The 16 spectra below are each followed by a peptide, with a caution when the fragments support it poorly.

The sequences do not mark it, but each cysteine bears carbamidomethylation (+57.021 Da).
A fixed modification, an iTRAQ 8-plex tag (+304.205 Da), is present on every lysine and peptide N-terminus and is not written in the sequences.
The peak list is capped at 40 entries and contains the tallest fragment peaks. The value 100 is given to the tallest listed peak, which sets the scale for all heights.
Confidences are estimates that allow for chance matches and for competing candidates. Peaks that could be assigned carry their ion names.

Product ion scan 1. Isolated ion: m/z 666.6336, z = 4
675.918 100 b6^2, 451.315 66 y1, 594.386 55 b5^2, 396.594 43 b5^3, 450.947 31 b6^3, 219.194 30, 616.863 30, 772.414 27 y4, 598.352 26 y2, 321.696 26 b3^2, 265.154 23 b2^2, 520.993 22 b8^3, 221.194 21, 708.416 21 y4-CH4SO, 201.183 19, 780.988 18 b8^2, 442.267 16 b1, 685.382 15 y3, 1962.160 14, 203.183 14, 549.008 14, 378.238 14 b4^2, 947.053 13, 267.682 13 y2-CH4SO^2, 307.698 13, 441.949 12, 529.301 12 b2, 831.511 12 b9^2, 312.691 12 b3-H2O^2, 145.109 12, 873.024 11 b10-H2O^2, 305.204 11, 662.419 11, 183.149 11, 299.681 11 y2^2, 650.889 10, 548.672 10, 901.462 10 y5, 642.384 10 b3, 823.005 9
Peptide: HSIIKYPLTTESSM[Oxidation]K
How sure: 99%
Theoretical neutral mass: 2662.5132 Da
Precursor neutral mass: 2662.505 Da

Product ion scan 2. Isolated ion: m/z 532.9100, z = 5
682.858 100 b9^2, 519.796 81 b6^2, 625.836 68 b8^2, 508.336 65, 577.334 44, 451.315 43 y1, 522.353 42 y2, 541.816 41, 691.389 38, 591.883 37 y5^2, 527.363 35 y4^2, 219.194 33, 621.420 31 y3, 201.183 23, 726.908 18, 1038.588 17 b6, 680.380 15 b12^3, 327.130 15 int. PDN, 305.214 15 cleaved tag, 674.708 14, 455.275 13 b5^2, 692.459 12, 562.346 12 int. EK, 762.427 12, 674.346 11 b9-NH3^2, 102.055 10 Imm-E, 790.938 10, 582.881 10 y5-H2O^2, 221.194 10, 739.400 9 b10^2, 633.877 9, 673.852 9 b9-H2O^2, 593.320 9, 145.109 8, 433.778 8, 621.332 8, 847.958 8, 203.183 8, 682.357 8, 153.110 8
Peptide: VRYSVEPDNIEKVAK with an M+1 precursor
How sure: 95%
Theoretical neutral mass: 2658.5473 Da
Precursor neutral mass: 2659.514 Da (M+1 peak)

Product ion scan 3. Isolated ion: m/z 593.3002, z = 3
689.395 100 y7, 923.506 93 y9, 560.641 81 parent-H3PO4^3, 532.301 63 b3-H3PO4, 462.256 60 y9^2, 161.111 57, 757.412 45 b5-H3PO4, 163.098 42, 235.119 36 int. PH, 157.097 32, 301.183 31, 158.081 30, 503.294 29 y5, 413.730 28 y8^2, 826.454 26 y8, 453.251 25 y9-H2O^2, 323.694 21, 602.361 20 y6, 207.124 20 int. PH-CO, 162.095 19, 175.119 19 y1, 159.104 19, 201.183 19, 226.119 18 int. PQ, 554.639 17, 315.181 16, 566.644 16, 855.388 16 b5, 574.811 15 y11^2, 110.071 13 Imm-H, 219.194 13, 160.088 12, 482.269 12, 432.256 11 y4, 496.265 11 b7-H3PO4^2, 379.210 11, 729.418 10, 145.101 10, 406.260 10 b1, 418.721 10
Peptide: TGS[Phospho]PQPHSVAGISR
How sure: 98%
Theoretical neutral mass: 1776.8827 Da
Precursor neutral mass: 1776.879 Da

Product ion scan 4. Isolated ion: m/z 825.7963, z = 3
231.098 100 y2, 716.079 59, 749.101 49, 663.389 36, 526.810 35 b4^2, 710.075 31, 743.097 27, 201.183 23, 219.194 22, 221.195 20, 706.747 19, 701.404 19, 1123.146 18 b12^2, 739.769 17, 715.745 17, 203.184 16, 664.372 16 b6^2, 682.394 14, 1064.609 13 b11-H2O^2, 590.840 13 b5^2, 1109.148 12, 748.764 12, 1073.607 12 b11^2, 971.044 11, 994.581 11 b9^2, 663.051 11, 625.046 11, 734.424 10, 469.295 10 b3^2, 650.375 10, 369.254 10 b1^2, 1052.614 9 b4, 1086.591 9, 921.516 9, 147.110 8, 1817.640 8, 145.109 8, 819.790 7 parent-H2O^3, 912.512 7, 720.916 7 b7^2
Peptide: KAEDQFLKDGTVPD
How sure: 99%
Theoretical neutral mass: 2474.3785 Da
Precursor neutral mass: 2474.367 Da

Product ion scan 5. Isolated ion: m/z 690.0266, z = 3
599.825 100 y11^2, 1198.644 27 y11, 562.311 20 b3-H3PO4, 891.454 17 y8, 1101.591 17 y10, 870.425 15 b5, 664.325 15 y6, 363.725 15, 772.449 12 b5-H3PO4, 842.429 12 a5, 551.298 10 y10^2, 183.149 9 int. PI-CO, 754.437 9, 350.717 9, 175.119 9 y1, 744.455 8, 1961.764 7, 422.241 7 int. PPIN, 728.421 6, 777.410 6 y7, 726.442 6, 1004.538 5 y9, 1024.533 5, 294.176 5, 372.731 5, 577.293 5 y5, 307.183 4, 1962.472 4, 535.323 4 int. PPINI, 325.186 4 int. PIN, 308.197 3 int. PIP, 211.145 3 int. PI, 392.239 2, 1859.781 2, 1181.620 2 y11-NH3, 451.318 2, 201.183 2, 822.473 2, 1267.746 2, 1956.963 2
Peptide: STS[Phospho]PIPPINISSLSDR
How sure: 85%
Other possibilities: ST[Phospho]SPIPPINISSLSDR, 10%
The peaks do not settle the modification site.
Theoretical neutral mass: 2067.0556 Da
Precursor neutral mass: 2067.058 Da

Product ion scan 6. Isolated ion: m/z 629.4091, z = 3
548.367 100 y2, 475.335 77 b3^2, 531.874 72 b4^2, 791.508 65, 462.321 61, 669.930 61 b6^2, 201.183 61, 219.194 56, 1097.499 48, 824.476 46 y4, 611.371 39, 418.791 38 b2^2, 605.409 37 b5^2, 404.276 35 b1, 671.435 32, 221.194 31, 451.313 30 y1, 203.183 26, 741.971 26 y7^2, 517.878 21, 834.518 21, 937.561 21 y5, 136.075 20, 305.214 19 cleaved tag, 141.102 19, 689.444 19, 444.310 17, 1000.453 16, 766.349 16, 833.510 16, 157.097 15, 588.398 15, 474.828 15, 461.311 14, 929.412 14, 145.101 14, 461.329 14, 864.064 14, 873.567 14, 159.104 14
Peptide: VKLIFEPK
How sure: 99%
Theoretical neutral mass: 1885.2169 Da
Precursor neutral mass: 1885.205 Da

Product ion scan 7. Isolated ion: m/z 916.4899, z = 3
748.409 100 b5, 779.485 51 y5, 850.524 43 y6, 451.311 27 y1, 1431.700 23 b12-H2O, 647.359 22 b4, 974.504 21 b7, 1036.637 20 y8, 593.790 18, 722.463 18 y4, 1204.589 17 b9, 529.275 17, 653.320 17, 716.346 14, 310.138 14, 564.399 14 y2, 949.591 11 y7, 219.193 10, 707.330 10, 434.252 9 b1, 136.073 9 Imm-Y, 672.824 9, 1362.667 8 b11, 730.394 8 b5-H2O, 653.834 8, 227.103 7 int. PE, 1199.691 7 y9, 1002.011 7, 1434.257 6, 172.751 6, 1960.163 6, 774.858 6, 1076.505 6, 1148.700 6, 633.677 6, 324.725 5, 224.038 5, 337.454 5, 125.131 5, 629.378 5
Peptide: EGGVTPETETGSVYSVAGGTIK
How sure: 99%
Theoretical neutral mass: 2746.4486 Da
Precursor neutral mass: 2746.448 Da

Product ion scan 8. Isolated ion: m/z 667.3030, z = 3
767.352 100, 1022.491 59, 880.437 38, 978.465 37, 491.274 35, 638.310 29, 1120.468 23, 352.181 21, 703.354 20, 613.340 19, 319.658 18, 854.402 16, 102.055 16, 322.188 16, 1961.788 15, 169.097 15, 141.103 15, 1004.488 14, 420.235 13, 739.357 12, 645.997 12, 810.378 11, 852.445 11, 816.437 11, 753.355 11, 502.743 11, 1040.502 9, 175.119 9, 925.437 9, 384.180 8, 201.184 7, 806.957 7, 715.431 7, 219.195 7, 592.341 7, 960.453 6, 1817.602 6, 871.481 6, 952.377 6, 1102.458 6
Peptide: unknown
Precursor neutral mass: 1998.887 Da

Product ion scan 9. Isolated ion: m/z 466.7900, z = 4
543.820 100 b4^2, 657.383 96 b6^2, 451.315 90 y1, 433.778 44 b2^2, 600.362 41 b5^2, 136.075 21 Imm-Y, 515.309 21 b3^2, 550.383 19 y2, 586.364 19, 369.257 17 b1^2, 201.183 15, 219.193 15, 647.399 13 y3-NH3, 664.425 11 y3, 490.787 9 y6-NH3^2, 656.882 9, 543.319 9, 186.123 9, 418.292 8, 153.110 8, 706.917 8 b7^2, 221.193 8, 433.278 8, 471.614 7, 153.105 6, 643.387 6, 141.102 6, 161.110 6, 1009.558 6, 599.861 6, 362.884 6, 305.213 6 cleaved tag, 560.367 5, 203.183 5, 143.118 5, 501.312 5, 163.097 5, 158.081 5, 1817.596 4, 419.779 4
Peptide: KEYGLNVK with an M+1 precursor
How sure: 99%
Theoretical neutral mass: 1862.1394 Da
Precursor neutral mass: 1863.131 Da (M+1 peak)

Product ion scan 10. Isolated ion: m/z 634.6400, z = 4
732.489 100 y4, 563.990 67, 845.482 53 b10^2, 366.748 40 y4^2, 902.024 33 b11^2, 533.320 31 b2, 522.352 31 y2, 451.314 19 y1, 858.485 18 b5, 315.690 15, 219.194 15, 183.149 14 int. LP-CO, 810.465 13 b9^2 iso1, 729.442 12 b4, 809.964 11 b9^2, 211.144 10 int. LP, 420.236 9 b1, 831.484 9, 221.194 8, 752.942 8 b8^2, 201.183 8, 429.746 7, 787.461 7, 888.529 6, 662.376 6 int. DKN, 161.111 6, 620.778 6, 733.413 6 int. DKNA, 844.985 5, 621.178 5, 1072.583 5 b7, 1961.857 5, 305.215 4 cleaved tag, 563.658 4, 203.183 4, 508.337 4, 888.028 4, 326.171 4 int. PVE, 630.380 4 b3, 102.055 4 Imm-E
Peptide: DLPVEVDKNAIPLAK with an M+1 precursor
How sure: 99%
Theoretical neutral mass: 2533.5248 Da
Precursor neutral mass: 2534.531 Da (M+1 peak)

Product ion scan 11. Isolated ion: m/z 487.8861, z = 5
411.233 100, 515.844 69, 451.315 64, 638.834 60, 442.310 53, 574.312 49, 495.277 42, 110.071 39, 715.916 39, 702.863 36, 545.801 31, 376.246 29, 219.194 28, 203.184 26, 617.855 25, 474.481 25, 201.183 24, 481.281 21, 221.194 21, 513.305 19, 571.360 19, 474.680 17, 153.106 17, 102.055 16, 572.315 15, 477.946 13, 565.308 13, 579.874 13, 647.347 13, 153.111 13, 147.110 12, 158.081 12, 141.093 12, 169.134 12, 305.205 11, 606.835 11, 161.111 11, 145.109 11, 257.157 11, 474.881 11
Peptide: no reliable match
Precursor neutral mass: 2434.394 Da

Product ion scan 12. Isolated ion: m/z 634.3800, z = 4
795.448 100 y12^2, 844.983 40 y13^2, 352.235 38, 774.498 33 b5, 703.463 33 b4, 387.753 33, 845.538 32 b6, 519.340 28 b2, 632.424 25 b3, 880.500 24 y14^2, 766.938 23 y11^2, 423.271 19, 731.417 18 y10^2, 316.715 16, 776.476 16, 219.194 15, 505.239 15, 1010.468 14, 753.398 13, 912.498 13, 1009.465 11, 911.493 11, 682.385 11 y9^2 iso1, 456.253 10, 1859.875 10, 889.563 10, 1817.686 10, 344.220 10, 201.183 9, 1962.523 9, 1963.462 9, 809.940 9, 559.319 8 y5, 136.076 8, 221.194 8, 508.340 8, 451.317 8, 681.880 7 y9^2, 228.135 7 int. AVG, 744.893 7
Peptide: TIIAAAVGAVNEQKAEAIR with an M+1 precursor
How sure: 99%
Theoretical neutral mass: 2532.4849 Da
Precursor neutral mass: 2533.491 Da (M+1 peak)

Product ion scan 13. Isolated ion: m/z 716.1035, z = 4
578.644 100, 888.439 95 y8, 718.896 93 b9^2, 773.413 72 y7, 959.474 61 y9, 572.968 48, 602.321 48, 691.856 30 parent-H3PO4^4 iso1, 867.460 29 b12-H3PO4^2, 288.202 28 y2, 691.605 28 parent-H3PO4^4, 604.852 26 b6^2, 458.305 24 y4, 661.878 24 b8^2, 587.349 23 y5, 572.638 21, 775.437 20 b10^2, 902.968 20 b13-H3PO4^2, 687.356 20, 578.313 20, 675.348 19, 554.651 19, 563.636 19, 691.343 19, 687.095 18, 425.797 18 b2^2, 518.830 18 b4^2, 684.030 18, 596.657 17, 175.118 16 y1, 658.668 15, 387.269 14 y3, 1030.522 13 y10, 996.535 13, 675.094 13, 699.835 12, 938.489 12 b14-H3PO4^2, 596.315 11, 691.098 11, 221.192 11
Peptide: LKGEGDGGNLS[Phospho]DAAN[Deamidated]GEEAVLR
How sure: 90%
Theoretical neutral mass: 2860.4065 Da
Precursor neutral mass: 2860.385 Da

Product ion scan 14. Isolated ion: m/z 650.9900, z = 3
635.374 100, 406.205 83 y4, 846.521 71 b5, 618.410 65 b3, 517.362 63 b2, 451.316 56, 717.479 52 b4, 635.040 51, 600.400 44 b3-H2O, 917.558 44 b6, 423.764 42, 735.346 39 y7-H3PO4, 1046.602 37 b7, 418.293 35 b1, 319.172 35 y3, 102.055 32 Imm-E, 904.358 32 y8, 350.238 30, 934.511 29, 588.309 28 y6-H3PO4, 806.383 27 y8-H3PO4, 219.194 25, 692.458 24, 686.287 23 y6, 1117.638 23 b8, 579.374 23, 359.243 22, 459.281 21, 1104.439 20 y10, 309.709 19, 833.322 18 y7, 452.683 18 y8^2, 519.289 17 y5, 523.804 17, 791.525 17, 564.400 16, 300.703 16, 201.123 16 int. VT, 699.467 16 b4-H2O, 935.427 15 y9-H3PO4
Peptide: LVTVEAEAM[Oxidation]S[Phospho]ISGRS with an M+1 precursor
How sure: 95%
Theoretical neutral mass: 1948.9484 Da
Precursor neutral mass: 1949.948 Da (M+1 peak)

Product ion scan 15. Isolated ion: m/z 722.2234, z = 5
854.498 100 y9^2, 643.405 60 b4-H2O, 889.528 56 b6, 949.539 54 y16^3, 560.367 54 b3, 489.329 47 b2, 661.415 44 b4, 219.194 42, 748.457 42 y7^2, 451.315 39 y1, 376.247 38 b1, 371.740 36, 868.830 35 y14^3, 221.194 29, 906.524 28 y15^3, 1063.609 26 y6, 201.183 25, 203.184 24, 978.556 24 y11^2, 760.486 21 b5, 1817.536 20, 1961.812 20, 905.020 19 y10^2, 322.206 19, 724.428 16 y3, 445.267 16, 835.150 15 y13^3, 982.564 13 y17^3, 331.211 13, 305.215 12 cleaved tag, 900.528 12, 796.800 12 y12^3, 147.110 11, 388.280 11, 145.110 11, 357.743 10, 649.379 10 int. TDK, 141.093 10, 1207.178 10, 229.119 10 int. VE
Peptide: AIATVELTDKFTPDKPLECLK with an M+1 precursor
How sure: 99%
Theoretical neutral mass: 3605.0825 Da
Precursor neutral mass: 3606.081 Da (M+1 peak)

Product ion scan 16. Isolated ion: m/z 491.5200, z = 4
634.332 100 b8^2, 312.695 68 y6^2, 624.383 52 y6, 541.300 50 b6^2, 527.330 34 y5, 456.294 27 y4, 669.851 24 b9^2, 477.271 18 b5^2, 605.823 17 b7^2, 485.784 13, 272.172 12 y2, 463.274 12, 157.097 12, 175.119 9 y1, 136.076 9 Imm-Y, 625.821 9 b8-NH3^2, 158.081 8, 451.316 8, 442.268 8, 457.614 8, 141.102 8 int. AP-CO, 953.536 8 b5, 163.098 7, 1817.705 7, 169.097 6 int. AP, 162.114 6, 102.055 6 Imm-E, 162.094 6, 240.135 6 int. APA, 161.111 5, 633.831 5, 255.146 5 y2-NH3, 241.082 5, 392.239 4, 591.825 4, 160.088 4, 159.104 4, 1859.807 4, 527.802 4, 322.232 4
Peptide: RIESYQEGAPAAIPR with an M+1 precursor
How sure: 99%
Theoretical neutral mass: 1961.0637 Da
Precursor neutral mass: 1962.051 Da (M+1 peak)

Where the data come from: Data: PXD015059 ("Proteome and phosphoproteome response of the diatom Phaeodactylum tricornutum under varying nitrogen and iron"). Sampled organism(s): Phaeodactylum tricornutum. Measurements were performed with LTQ Orbitrap Velos as the instrument.